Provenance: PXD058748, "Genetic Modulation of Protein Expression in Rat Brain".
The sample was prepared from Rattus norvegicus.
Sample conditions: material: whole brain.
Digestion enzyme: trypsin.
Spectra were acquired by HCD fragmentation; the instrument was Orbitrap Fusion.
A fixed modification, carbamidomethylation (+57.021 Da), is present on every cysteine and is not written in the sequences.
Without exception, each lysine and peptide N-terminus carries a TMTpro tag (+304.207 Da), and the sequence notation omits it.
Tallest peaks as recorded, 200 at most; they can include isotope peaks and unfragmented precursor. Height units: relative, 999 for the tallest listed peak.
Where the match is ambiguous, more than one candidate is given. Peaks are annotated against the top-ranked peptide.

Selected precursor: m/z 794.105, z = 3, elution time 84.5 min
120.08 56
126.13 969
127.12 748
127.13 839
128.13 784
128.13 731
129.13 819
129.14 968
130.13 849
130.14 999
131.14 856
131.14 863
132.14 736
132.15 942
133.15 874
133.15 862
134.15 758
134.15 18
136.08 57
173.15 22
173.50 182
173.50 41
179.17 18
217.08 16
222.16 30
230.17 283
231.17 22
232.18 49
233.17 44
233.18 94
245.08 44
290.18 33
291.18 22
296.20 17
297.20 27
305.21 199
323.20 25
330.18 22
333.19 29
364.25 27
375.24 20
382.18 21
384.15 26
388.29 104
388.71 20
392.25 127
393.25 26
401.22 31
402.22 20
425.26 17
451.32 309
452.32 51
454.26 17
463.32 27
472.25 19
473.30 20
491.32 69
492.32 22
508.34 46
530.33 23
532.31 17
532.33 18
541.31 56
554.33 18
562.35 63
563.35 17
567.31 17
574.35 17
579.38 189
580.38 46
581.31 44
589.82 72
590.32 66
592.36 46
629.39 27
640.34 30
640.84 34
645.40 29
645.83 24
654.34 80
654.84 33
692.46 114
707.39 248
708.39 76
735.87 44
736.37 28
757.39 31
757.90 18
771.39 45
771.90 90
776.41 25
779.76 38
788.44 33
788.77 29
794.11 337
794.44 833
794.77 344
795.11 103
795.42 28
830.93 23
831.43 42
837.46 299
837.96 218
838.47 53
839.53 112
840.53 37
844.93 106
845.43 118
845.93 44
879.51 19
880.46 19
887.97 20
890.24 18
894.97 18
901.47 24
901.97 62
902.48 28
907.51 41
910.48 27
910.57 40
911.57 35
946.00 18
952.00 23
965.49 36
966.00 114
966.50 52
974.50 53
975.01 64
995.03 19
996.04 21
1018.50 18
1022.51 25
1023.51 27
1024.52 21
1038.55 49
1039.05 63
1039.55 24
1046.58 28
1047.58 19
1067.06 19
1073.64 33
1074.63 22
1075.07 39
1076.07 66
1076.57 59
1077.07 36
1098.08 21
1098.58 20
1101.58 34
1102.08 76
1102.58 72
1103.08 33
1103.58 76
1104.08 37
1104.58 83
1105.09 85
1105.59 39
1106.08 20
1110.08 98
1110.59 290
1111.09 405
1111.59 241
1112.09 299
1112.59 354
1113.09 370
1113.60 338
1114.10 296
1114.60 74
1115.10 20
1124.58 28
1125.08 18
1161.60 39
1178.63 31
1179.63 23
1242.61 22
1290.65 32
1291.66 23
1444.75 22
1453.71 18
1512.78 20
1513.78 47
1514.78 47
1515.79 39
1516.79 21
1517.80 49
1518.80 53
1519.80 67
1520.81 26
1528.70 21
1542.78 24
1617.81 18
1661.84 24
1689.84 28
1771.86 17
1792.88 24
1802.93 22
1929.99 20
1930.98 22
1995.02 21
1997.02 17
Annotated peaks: 451.32 (y1) | 579.38 (y2) | 692.46 (y3) | 839.53 (y4) | 910.57 (y5) | 1073.64 (y6) | 837.46 (y11(2+)) | 894.97 (y12(2+)) | 995.03 (y14(2+)) | 392.25 (b1) | 491.32 (b2) | 592.36 (b3) | 707.39 (b4) | 907.51 (b6) | 532.31 (b7(2+)) | 1178.63 (b8) | 589.82 (b8(2+)) | 654.34 (b9(2+)) | 735.87 (b10(2+)) | 771.39 (b11(2+)) | 844.93 (b12(2+)) | 901.47 (b13(2+)) | 1929.99 (b14) | 965.49 (b14(2+)) | 562.35 (y2-NH3) | 473.30 (b2-H2O) | 574.35 (b3-H2O) | 776.41 (b5-H2O) | 1046.58 (b7-NH3) | 1161.60 (b8-NH3) | 581.31 (b8-NH3(2+)) | 1290.65 (b9-NH3) | 645.83 (b9-NH3(2+)) | 1453.71 (b10-NH3) | 364.25 (a1) | 463.32 (a2) | 879.51 (a6) | 794.11 (precursor(3+)) | 217.08 (int. TD) | 245.08 (int. DE) | 382.18 (int. YAF) | 472.25 (int. DSIR) | 120.08 (imm. F) | 136.08 (imm. Y) | 305.21 (cleaved tag) | 126.13 (reporter ion) | 127.12 (reporter ion) | 127.13 (reporter ion) | 128.13 (reporter ion) | 128.13 (reporter ion) | 129.13 (reporter ion) | 129.14 (reporter ion) | 130.13 (reporter ion) | 130.14 (reporter ion) | 131.14 (reporter ion) | 131.14 (reporter ion) | 132.14 (reporter ion) | 132.15 (reporter ion) | 133.15 (reporter ion) | 133.15 (reporter ion) | 134.15 (reporter ion) | 134.15 (reporter ion) | 393.25 (b1 M+1) | 452.32 (y1 M+1) | 492.32 (b2 M+1) | 563.35 (y2-NH3 M+1) | 580.38 (y2 M+1) | 590.32 (b8(2+) M+1) | 654.84 (b9(2+) M+1) | 708.39 (b4 M+1) | 736.37 (b10(2+) M+1) | 794.44 (precursor(3+) M+1) | 794.77 (precursor(3+) M+2) | 795.11 (precursor(3+) M+3) | 837.96 (y11(2+) M+1) | 838.47 (y11(2+) M+2) | 840.53 (y4 M+1) | 845.43 (b12(2+) M+1) | 845.93 (b12(2+) M+2) | 911.57 (y5 M+1) | 1047.58 (b7-NH3 M+1) | 1074.63 (y6 M+1) | 1179.63 (b8 M+1) | 1291.66 (b9-NH3 M+1) | 1930.98 (b14 M+1)
Leading candidate: SVTDSIRDEYAFLQK, 0.99
Mods: only the fixed ones; Formula: C94[13C]14H172N22[15N]4O33; Monoisotopic mass: 2379.2931 Da; Matched intensity: 74%; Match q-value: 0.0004; Protein match: Dynamin-1-like protein (Dnm1l, O35303); Location: 270-284; Precursor neutral mass: 2379.293 Da